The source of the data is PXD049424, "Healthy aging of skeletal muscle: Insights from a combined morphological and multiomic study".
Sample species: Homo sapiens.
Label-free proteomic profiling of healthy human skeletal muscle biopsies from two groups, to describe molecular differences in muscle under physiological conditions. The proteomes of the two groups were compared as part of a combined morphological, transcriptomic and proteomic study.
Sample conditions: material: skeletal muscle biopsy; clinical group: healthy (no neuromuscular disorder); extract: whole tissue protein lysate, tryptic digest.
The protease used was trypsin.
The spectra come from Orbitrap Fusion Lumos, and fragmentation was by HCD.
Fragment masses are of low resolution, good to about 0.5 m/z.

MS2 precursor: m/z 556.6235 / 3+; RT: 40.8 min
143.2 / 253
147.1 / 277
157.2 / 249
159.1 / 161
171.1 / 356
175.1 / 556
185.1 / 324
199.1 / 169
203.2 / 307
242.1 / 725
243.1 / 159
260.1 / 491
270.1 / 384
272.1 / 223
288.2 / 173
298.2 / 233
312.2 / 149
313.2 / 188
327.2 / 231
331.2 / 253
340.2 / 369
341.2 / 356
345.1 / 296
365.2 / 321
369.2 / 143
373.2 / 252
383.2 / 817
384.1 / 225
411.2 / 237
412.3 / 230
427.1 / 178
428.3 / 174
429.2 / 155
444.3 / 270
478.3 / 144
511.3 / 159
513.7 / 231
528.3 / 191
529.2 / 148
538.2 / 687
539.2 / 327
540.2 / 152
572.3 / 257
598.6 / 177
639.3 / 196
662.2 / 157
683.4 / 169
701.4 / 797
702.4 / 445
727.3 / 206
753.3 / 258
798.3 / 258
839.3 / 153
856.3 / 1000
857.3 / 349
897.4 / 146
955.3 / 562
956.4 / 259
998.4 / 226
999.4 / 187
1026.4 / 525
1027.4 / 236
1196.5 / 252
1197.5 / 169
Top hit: TTGLVGLAVCNTPHER (prob. 99%)
Elemental formula: C70H118N22O23S
Share of listed intensity explained: 48%
Bonds covered: 12 of 15
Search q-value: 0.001
From protein: NADH dehydrogenase [ubiquinone] 1 alpha subcomplex subunit 5 (NDUFA5, Q16718)
Location: 8-23
Species: Homo sapiens
Precursor neutral mass: 1666.849 Da
Identified fragments:
143.2 / 253 n/a
147.1 / 277 n/a
157.2 / 249 y1-H2O
159.1 / 161 n/a
171.1 / 356 n/a
175.1 / 556 y1
185.1 / 324 n/a
199.1 / 169 n/a
203.2 / 307 b2
242.1 / 725 b3-H2O
243.1 / 159 n/a
260.1 / 491 b3
270.1 / 384 n/a
272.1 / 223 n/a
288.2 / 173 n/a
298.2 / 233 n/a
312.2 / 149 n/a
313.2 / 188 n/a
327.2 / 231 n/a
331.2 / 253 n/a
340.2 / 369 n/a
341.2 / 356 n/a
345.1 / 296 a4
365.2 / 321 n/a
369.2 / 143 n/a
373.2 / 252 b4
383.2 / 817 n/a
384.1 / 225 n/a
411.2 / 237 n/a
412.3 / 230 n/a
427.1 / 178 n/a
428.3 / 174 n/a
429.2 / 155 n/a
444.3 / 270 a5
478.3 / 144 y8++
511.3 / 159 b6-H2O
513.7 / 231 y9++
528.3 / 191 n/a
529.2 / 148 n/a
538.2 / 687 y4
539.2 / 327 y4 isotope
540.2 / 152 n/a
572.3 / 257 n/a
598.6 / 177 y11++
639.3 / 196 y5
662.2 / 157 n/a
683.4 / 169 b14++
701.4 / 797 n/a
702.4 / 445 n/a
727.3 / 206 n/a
753.3 / 258 y6
798.3 / 258 n/a
839.3 / 153 y7-NH3
856.3 / 1000 y7
857.3 / 349 y7 isotope
897.4 / 146 n/a
955.3 / 562 y8
956.4 / 259 y8 isotope
998.4 / 226 n/a
999.4 / 187 n/a
1026.4 / 525 y9
1027.4 / 236 y9 isotope
1196.5 / 252 y11
1197.5 / 169 y11 isotope